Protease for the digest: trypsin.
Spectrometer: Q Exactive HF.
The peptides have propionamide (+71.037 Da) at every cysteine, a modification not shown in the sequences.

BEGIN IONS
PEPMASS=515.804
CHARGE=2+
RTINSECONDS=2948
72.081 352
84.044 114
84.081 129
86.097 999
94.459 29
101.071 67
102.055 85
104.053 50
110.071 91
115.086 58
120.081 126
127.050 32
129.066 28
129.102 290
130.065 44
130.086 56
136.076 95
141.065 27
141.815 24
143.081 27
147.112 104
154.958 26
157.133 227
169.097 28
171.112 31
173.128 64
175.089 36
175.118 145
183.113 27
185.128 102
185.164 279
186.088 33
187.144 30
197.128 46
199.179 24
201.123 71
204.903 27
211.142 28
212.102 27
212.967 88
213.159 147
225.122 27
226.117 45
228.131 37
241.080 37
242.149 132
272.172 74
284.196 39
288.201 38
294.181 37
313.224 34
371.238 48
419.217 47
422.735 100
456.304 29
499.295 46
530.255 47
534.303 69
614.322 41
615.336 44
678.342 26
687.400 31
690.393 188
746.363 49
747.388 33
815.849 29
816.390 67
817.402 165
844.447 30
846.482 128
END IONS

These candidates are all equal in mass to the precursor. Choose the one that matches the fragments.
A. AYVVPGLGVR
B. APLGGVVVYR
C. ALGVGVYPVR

ALGVGVYPVR, listed as C. Matching the b and y ions to the spectrum gives 1 for A, 2 for B and 7 for C.

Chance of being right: 99%
Peak identities: 72.081 -> imm. V | 86.097 -> imm. L/I | 136.076 -> imm. Y | 157.133 -> a2 | 171.112 -> int LG | 175.118 -> y1 | 185.128 -> b2 | 197.128 -> int PV | 242.149 -> b3 | 371.238 -> y3 | 534.303 -> y4 | 690.393 -> y6 | 846.482 -> y8